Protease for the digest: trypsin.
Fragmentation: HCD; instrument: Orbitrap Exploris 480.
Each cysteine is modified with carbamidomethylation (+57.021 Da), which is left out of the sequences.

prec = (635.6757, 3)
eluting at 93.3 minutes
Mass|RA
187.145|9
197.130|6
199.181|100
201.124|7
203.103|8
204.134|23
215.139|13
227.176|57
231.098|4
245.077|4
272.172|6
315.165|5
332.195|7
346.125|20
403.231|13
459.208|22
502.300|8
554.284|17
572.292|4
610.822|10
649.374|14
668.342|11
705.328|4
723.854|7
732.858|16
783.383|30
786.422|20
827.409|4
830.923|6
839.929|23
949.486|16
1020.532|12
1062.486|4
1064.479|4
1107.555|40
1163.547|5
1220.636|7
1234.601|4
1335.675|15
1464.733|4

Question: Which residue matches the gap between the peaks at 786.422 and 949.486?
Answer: Delta = 163.064; match: tyrosine (Y) (residue mass 163.063).

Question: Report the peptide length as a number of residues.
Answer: 17 residues long.

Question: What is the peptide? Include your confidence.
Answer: {"LLLTEDISAYHFVAQGK": "99%"}

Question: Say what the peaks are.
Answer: internal LT-CO = 187.145, internal LT-H2O = 197.130, a2 = 199.181, internal IS = 201.124, internal TE-CO = 203.103, y2 = 204.134, internal LT = 215.139, b2 = 227.176, internal TE = 231.098, internal ED = 245.077, y3-NH3 = 315.165, y3 = 332.195, internal TED = 346.125, y4 = 403.231, internal LTED = 459.208, y5 = 502.300, y10²⁺ = 554.284, y11²⁺ = 610.822, y6 = 649.374, y12²⁺ = 668.342, y13-H2O²⁺ = 723.854, y13²⁺ = 732.858, y14²⁺ = 783.383, y7 = 786.422, y15-H2O²⁺ = 830.923, y15²⁺ = 839.929, y8 = 949.486, y9 = 1020.532, y10 = 1107.555, y11 = 1220.636, y12 = 1335.675, y13 = 1464.733

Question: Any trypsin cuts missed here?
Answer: Count: 0.

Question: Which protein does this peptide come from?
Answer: Myosin heavy chain (RvY_17692, A0A1D1W301, Ramazzottius varieornatus), residues 306 to 322.